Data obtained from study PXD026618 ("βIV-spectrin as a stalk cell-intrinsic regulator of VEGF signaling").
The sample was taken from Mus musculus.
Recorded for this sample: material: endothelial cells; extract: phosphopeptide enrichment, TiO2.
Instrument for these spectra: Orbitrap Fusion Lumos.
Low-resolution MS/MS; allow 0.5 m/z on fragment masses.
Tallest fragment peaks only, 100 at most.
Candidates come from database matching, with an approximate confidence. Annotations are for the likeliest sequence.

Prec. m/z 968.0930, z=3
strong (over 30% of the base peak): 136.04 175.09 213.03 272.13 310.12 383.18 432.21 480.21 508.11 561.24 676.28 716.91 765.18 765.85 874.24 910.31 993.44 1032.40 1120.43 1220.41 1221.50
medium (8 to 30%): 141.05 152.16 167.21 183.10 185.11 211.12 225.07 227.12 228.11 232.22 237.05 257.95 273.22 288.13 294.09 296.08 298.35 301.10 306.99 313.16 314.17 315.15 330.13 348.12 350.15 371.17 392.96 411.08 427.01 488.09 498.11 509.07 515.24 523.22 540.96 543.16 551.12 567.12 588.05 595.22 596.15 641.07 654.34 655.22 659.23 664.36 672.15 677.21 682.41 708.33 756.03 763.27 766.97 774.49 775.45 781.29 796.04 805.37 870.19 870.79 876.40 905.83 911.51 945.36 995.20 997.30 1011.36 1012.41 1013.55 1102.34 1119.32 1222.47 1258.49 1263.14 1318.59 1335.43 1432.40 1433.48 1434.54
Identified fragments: 136.04 (Y immonium) | 141.05 (b2-H2O) | 175.09 (y1) | 272.13 (b3) | 288.13 (y2) | 298.35 (b6++) | 371.17 (b4) | 432.21 (y4) | 480.21 (a5) | 508.11 (b5) | 509.07 (b5 13C) | 561.24 (y5) | 595.22 (b6) | 654.34 (a7) | 659.23 (y6-NH3) | 676.28 (y6) | 677.21 (y6 13C) | 682.41 (b7) | 716.91 (y14-H3PO4++ or y13++) | 765.85 (y14++) | 781.29 (b8) | 805.37 (y7) | 910.31 (b9) | 911.51 (b9 13C) | 945.36 (y9-H3PO4) | 993.44 (b10-H2O) | 1032.40 (y10-H3PO4) | 1220.41 (y12-H3PO4) | 1221.50 (y12-H3PO4 13C) | 1318.59 (y12) | 1433.48 (y13) | 1434.54 (y13 13C)
Likeliest peptide: SALVHSSVETYTPPDTSSAS(+79.97)EDEGSLR [probable, 90%]; else SALVHSSVETYTPPDTSS(+79.97)ASEDEGSLR [outside chance, 10%]
Precursor mass error: +0.6 ppm
Explained intensity: 43%
Source protein: Disco-interacting protein 2 homolog A (Dip2a, Q8BWT5)
Protein's organism: Mus musculus
Order taken from the database: S1-L3, T10-P13, T16-S20, G24-S25